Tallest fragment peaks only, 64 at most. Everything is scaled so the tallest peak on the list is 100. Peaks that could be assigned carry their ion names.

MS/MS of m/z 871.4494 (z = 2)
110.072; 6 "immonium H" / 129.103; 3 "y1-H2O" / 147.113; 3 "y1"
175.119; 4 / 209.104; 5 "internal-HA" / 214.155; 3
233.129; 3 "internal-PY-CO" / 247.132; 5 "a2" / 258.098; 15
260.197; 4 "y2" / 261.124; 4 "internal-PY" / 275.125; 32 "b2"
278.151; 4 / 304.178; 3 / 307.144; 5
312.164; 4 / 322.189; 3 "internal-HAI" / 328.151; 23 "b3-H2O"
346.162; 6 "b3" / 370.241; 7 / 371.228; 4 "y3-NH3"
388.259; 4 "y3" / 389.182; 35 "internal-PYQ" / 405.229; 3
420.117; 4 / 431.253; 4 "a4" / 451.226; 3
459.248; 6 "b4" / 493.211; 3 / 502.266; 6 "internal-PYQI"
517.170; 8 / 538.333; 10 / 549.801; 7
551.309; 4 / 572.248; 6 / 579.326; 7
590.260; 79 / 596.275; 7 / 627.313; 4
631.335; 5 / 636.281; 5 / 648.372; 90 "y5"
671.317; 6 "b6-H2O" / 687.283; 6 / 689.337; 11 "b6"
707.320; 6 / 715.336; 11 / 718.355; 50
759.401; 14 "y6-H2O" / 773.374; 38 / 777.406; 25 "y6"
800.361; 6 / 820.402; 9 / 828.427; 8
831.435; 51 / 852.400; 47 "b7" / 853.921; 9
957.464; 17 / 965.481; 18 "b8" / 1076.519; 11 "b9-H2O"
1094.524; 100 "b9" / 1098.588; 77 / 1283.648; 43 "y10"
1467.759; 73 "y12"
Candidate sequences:
#1 HHAITEYIEPYQIK [secure, 99%]
Matched intensity: 55%
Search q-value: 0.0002
Neutral mass: 1740.884 Da

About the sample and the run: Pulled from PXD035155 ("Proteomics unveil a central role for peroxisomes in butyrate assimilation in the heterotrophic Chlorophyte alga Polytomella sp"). The sample under study is from Polytomella sp. SAG 198.80. Sample details: strain: SAG 198.80; material: cells; medium: HBP medium with butyrate (1 gC/L); time: exponential growth phase. For digestion, trypsin was used. For these measurements the instrument was Q Exactive HF.